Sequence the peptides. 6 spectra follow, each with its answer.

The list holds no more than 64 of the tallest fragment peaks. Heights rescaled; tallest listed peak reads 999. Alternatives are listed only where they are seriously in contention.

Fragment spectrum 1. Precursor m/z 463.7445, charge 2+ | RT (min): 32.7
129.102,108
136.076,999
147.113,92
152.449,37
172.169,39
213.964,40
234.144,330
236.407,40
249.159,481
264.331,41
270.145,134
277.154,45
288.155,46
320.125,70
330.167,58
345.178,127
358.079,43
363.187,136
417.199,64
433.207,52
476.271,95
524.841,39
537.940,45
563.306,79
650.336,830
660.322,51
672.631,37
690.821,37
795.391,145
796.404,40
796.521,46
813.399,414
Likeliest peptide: IYSSLESK (0.99)
Annotated peaks: 129.10 y1-H2O, 136.08 imm. Y, 147.11 y1, 234.14 y2, 249.16 a2, 270.15 internal-SSL-H2O, 277.15 b2, 288.16 internal-SSL, 330.17 internal-SLE, 345.18 y3-H2O, 363.19 y3, 417.20 internal-SSLE, 433.21 b4-H2O, 476.27 y4, 563.31 y5, 650.34 y6, 795.39 y7-H2O, 813.40 y7

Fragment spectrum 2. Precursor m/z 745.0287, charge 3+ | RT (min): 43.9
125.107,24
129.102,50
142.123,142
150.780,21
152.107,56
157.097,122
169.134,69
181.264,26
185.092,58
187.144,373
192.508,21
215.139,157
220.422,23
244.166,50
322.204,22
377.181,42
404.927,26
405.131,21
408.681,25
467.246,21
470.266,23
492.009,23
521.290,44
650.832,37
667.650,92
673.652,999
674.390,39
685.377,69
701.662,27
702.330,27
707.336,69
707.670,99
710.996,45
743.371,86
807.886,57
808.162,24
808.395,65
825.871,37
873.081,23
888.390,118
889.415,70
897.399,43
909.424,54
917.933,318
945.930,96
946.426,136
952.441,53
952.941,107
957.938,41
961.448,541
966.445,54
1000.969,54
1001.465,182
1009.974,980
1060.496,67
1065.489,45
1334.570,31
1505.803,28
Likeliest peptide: LTPSGYEWGARNTDRGNNPK (0.90)
Annotated peaks: 129.10 y1-H2O, 157.10 internal-PS-CO, 185.09 internal-PS, 187.14 a2, 215.14 b2, 244.17 y2, 673.65 y18³⁺, 685.38 y6, 707.34 y19³⁺, 707.67 y19³⁺ 13C, 743.37 y13²⁺, 807.89 y14²⁺, 808.40 y14²⁺ 13C, 889.42 y15²⁺, 909.42 y16-NH3²⁺, 917.93 y16²⁺, 952.44 y17-H2O²⁺, 952.94 y17-NH3²⁺, 961.45 y17²⁺, 1000.97 y18-H2O²⁺, 1001.47 y18-NH3²⁺, 1009.97 y18²⁺, 1060.50 y19²⁺

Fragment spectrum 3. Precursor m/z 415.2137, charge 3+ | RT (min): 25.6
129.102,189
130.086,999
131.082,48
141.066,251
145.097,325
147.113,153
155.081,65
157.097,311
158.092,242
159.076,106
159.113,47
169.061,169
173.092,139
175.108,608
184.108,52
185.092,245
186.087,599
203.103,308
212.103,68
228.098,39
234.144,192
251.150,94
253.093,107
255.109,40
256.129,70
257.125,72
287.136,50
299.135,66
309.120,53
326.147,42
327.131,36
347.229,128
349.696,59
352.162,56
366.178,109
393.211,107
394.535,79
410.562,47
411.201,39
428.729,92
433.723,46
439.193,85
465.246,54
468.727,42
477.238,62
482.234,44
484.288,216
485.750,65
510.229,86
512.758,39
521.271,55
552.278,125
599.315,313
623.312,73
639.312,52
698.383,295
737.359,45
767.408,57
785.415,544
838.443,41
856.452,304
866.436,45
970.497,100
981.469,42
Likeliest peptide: TTANASVDHLSK (0.99)
Annotated peaks: 129.10 y1-H2O, 130.09 y1-NH3, 131.08 internal-AS-CO, 141.07 internal-AS-H2O, 145.10 internal-TA-CO, 147.11 y1, 155.08 internal-TA-H2O, 158.09 internal-AN-CO, 159.08 internal-AS, 173.09 internal-TA, 175.11 a2, 185.09 b2-H2O, 186.09 internal-AN, 203.10 b2, 234.14 y2, 251.15 internal-HL, 253.09 internal-DH, 256.13 b3-H2O, 257.13 internal-ANA, 287.14 internal-TAN, 347.23 y3, 349.70 y6²⁺, 352.16 internal-VDH, 366.18 internal-DHL, 393.21 y7²⁺, 428.73 y8²⁺, 439.19 internal-SVDH, 465.25 internal-VDHL, 477.24 y9-NH3²⁺, 484.29 y4, 485.75 y9²⁺, 512.76 y10-NH3²⁺, 521.27 y10²⁺, 599.32 y5, 698.38 y6, 767.41 y7-H2O, 785.42 y7, 838.44 y8-H2O, 856.45 y8, 970.50 y9

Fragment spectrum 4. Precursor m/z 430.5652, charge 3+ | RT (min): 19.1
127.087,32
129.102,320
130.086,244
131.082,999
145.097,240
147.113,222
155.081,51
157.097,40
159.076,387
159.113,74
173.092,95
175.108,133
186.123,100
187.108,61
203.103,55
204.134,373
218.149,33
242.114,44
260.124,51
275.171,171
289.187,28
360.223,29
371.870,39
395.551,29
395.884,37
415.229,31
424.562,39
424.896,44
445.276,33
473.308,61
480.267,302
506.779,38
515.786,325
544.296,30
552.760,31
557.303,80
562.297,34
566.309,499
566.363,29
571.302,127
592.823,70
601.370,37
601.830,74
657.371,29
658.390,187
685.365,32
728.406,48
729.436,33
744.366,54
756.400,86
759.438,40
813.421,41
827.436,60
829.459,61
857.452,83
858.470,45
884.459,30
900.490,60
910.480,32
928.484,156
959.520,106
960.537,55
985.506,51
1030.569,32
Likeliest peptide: SATATERQGLAGK (0.99)
Annotated peaks: 129.10 y1-H2O, 130.09 y1-NH3, 131.08 a2, 145.10 internal-AT-CO, 147.11 y1, 155.08 internal-AT-H2O, 159.08 b2, 173.09 internal-AT, 186.12 y2-H2O, 187.11 y2-NH3, 204.13 y2, 242.11 b3-H2O, 260.12 b3, 275.17 y3, 424.56 p-H2O³⁺, 424.90 p-H2O³⁺ 13C, 445.28 y5, 480.27 y9²⁺, 506.78 y10-H2O²⁺, 515.79 y10²⁺, 557.30 y11-H2O²⁺, 566.31 y11²⁺, 592.82 y12-H2O²⁺, 601.83 y12²⁺, 729.44 y7, 959.52 y9, 1030.57 y10

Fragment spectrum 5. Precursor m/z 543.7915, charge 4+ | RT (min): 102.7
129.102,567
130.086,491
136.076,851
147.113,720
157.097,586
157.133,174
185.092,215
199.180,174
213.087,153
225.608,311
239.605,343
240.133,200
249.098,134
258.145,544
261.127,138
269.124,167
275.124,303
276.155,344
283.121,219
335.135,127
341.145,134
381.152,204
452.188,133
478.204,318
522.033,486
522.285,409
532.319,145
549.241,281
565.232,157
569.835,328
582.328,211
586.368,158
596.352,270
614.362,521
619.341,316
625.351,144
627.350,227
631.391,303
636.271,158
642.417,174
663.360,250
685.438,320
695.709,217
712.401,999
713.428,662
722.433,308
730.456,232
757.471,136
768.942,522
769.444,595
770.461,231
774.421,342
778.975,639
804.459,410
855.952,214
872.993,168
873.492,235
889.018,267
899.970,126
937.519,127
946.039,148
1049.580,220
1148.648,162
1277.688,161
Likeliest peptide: SPDQHALGLDALRFLYVEK (0.99)
Annotated peaks: 129.10 y1-H2O, 130.09 y1-NH3, 136.08 imm. Y, 147.11 y1, 157.10 a2, 185.09 b2, 258.15 y2-H2O, 276.16 y2, 283.12 b5²⁺, 341.15 internal-PDQ, 381.15 internal-DQH, 452.19 internal-DQHA, 478.20 internal-PDQH, 522.03 y18⁴⁺, 522.29 y18⁴⁺ 13C, 549.24 internal-PDQHA, 565.23 b5, 569.84 y9²⁺, 582.33 y15³⁺, 627.35 y10²⁺, 636.27 b6, 663.36 y17³⁺, 695.71 y18³⁺, 712.40 y12²⁺, 768.94 y13²⁺, 769.44 y13²⁺ 13C, 804.46 y14²⁺, 872.99 y15²⁺, 873.49 y15²⁺ 13C, 937.52 y7-NH3

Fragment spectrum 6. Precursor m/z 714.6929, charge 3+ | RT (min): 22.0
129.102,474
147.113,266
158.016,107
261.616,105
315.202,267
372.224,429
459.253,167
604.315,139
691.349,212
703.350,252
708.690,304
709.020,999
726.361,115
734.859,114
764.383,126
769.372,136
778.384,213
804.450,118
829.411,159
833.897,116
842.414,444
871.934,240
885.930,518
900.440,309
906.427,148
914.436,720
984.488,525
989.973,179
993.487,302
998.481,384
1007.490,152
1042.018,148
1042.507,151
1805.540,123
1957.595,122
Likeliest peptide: RPNRPSIASNNSSSSQSGPAK (0.90)
Annotated peaks: 129.10 y1-H2O, 147.11 y1, 315.20 y3, 372.22 y4, 459.25 y5, 604.32 b11²⁺, 691.35 b13²⁺, 708.69 p-H2O³⁺, 709.02 p-NH3³⁺, 726.36 b14-NH3²⁺, 734.86 b14²⁺, 769.37 b15-H2O²⁺, 778.38 b15²⁺, 804.45 b7-NH3, 833.90 b16-NH3²⁺, 842.41 b16²⁺, 885.93 b17²⁺, 914.44 b18²⁺, 984.49 y20-H2O²⁺, 989.97 b20-NH3²⁺, 993.49 y20²⁺, 998.48 b20²⁺

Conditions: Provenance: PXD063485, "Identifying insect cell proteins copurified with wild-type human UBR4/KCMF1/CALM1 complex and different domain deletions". Sample: Trichoplusia ni. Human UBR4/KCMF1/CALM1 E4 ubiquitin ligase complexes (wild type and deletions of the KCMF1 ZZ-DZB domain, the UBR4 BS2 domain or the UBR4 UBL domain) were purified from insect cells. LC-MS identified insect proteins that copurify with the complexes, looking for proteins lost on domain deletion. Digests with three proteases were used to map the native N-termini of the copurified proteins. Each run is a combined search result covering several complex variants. Sample conditions: strain: High Five cells; material: purified recombinant human UBR4/KCMF1/CALM1 complex with copurified insect proteins; extract: HisTrap affinity and size-exclusion purification. Proteolysis: trypsin. Fragmentation was carried out by HCD, with Orbitrap Exploris 480 as the instrument.